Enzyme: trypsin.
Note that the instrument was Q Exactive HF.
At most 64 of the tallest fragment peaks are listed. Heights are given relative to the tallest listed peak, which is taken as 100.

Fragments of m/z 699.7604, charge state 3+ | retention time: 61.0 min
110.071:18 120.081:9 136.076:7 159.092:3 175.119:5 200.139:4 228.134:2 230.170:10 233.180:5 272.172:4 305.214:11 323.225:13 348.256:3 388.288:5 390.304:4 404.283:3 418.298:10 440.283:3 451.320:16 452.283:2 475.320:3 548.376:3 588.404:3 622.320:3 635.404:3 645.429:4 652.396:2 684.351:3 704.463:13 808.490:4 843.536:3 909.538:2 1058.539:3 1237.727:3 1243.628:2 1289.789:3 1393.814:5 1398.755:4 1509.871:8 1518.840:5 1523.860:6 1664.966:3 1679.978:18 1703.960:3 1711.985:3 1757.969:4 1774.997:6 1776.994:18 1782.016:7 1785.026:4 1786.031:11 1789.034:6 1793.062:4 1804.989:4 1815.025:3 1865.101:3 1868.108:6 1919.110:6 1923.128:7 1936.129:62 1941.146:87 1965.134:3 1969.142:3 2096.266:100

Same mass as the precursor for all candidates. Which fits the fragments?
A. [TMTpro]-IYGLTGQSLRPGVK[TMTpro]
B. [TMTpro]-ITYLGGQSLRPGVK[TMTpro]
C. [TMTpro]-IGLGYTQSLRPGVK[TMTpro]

Best fit: C

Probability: 0.99
Peak assignments:
y13 1679.978
y1 451.320
y4 704.463
tag ion 305.214
b1 418.298
y11 1509.871
imm(Y) 136.076
b10 1393.814
a1 390.304
b5 808.490
b4 645.429
b2 475.320
b3 588.404
y9 1289.789
y5-NH3 843.536
b6 909.538